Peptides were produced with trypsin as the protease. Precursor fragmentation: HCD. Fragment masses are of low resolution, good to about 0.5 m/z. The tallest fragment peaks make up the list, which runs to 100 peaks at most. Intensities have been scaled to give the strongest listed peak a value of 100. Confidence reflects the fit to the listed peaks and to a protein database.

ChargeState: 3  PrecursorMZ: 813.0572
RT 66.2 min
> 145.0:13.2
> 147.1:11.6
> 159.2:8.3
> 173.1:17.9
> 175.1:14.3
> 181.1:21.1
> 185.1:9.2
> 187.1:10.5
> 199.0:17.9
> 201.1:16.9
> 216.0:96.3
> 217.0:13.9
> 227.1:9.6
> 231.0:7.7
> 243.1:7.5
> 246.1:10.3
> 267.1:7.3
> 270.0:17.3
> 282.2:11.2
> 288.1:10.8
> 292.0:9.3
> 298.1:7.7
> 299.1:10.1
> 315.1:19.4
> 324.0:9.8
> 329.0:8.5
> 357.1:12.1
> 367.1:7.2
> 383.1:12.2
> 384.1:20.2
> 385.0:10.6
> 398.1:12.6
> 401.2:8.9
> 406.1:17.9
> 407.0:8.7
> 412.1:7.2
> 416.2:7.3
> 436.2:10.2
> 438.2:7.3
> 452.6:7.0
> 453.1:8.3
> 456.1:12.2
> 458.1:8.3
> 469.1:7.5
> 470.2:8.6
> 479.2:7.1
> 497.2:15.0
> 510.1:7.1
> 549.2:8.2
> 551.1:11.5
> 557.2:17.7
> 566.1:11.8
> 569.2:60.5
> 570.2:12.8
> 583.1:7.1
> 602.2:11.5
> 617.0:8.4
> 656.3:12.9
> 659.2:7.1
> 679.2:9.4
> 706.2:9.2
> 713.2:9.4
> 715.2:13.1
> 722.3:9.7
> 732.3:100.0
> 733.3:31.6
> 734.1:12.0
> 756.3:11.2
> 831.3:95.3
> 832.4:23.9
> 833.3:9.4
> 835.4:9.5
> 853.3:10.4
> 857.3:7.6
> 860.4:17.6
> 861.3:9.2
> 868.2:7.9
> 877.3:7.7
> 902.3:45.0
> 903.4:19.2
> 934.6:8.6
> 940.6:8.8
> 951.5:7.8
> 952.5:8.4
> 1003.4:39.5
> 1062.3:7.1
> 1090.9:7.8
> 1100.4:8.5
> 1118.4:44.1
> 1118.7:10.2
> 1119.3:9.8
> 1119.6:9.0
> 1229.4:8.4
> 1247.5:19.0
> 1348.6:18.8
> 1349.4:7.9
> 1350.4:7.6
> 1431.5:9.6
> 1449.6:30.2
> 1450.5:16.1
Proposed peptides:
1) SQVSLSLSSVTTEDTAVYYC(cam)AR (99%)
Modifications: carbamidomethylation on C20 | Calculated mass: 2436.1479 Da | Precursor mass error: +0.8 ppm | Explained intensity: 53% | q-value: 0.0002 | Observed mass: 2436.150 Da | Order not fixed by the main ion series: S1-Q2, S4-S6, L7-V10
Ion assignments: 175.1 (y1); 199.0 (b2-NH3); 216.0 (b2); 246.1 (y2); 298.1 (b3-NH3); 315.1 (b3); 367.1 (y5++); 384.1 (b4-H2O); 406.1 (y3); 416.2 (y6++); 569.2 (y4); 570.2 (y4 13C); 602.2 (b6); 715.2 (y5-NH3 or b7); 732.3 (y5); 733.3 (y5 13C); 831.3 (y6); 832.4 (y6 13C); 902.3 (y7); 903.4 (y7 13C); 1003.4 (y8); 1100.4 (y9-H2O); 1118.4 (y9); 1247.5 (y10); 1348.6 (y11); 1349.4 (y11 13C); 1449.6 (y12); 1450.5 (y12 13C)